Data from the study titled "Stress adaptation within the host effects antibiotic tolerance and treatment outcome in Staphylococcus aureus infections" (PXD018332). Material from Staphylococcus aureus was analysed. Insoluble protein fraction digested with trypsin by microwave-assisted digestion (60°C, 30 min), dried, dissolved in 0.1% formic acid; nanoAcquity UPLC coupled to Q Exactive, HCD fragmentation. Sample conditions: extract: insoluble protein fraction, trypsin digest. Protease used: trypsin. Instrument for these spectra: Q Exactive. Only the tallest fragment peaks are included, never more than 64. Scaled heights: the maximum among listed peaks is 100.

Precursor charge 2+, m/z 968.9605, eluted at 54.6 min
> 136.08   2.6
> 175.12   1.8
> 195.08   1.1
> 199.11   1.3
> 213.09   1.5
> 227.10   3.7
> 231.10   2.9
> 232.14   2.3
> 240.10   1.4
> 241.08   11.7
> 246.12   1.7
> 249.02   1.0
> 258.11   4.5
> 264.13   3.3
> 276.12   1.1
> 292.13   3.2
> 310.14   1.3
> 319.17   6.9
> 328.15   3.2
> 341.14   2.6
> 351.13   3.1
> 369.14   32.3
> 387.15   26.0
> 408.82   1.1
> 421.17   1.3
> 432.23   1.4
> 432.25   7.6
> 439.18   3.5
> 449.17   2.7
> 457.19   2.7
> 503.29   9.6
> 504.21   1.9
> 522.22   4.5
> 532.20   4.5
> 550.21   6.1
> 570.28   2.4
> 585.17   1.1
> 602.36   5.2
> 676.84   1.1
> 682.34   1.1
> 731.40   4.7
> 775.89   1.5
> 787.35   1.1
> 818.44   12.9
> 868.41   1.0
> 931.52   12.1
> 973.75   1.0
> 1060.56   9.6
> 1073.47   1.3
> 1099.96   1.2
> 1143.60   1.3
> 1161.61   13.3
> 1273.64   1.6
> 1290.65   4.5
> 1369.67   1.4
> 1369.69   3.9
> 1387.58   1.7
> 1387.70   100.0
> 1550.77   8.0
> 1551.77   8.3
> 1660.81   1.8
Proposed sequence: EEQYPETELSEVALSGR
Confidence: 99%
Monoisotopic mass: 1935.9062 Da
Explained intensity: 90%
Protein match: Probable GTP-binding protein EngB (engB, P64070)
Protein's organism: Staphylococcus aureus
Measured neutral mass: 1935.906 Da
Ion assignments:
136.08 → imm(Y)
175.12 → y1
199.11 → internal-PE-CO
227.10 → internal-PE
231.10 → a2
232.14 → y2
240.10 → internal-EQ-H2O
241.08 → b2-H2O
258.11 → internal-EQ
264.13 → internal-QY-CO
292.13 → internal-QY
310.14 → internal-PET-H2O
319.17 → y3
328.15 → internal-PET
369.14 → b3-H2O
387.15 → b3
421.17 → internal-EQY
432.25 → y4
457.19 → internal-PETE
503.29 → y5
522.22 → a4
532.20 → b4-H2O
550.21 → b4
570.28 → internal-PETEL
602.36 → y6
731.40 → y7
775.89 → y14(2+)
818.44 → y8
931.52 → y9
1060.56 → y10
1143.60 → y11-H2O
1161.61 → y11
1290.65 → y12
1369.69 → y13-H2O
1387.70 → y13
1550.77 → y14
1551.77 → y14 13C
1660.81 → y15-H2O